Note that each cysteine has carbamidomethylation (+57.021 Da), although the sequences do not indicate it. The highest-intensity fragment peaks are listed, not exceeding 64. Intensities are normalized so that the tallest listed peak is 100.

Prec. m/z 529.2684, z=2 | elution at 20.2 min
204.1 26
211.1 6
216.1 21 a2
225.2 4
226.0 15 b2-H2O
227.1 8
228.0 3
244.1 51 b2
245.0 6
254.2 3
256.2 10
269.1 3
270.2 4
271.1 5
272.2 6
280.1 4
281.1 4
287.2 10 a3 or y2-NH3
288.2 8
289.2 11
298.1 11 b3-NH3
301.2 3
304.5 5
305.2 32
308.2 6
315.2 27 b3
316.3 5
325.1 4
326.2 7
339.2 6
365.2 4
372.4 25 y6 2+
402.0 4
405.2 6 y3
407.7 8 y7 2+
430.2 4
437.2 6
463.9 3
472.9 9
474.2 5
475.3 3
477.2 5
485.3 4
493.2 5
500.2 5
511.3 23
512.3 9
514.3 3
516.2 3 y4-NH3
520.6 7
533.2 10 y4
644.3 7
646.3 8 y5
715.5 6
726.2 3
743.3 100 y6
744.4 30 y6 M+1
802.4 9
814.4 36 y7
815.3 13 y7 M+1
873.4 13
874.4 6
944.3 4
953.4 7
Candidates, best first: {"NEAPLQTER": "99%"}
Elemental formula: C43H72N14O17
Precursor error: +2.1 ppm
Bonds covered: 5 of 8
Order taken from the database: N1-E2, T7-R9

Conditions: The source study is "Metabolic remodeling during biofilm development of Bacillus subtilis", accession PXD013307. Sampled organism(s): Bacillus subtilis subsp. subtilis NCIB 3610 = ATCC 6051 = DSM 10. Conditions of this sample: strain: NCIB 3610; material: pellicle biofilm cells; time: 28 h. Proteins were subjected to digestion with trypsin. For these spectra the fragmentation method was HCD. Low-resolution MS/MS; allow 0.5 m/z on fragment masses.